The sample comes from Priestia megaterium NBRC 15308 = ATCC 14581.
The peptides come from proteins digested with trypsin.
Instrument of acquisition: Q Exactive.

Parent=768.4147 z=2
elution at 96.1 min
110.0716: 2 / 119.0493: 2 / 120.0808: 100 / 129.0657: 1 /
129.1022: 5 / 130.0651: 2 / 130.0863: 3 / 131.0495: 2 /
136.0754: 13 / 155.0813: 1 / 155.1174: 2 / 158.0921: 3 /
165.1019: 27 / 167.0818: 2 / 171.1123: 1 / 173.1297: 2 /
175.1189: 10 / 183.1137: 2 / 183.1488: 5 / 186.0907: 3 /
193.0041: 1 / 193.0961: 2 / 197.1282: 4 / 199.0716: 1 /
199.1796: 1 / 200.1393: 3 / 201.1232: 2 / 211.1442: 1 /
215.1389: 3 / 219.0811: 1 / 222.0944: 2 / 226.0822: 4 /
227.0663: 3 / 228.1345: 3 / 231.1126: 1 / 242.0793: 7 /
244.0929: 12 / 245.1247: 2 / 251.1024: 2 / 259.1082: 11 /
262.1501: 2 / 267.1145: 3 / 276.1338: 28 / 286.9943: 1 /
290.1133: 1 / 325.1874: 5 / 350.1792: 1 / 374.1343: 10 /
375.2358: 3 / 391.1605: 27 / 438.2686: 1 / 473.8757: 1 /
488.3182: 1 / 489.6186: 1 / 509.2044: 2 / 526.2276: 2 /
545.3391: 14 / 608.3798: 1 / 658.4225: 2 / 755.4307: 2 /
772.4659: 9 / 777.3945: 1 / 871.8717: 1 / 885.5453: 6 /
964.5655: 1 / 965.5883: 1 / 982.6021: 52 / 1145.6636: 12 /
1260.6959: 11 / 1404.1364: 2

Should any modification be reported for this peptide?
Nope.

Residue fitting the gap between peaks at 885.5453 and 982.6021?
Gap of 97.0568 observed, consistent with residue mass 97.0528 for proline (P).

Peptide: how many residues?
Number of residues: 13.

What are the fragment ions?
175.1189 y1 +R; 262.1501 y2 +S; 375.2358 y3 +L; 488.3182 y4 +L; 545.3391 y5 +G; 658.4225 y6 +I; 772.4659 y7 +N; 885.5453 y8 +I; 982.6021 y9 +P; 1145.6636 y10 +Y; 1260.6959 y11 +D; 276.1338 b2 +FQ; 391.1605 b3 +D; 158.0921 y1-NH3; 245.1247 y2-NH3; 259.1082 b2-NH3; 374.1343 b3-NH3; 171.1123 internal IG; 173.1297 internal LS-CO; 183.1137 internal LS-H2O; 183.1488 internal PI-CO; 200.1393 internal IN-CO; 201.1232 internal LS; 211.1442 internal PI; 228.1345 internal IN; 244.0929 internal QD; 325.1874 internal PIN; 438.2686 internal PINI; 608.3798 internal PINIGL; 120.0808 imm. F; 136.0754 imm. Y

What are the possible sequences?
FQDYPINIGLLSR, confident

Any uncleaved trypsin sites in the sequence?
It has none.

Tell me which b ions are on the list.
b2 and b3.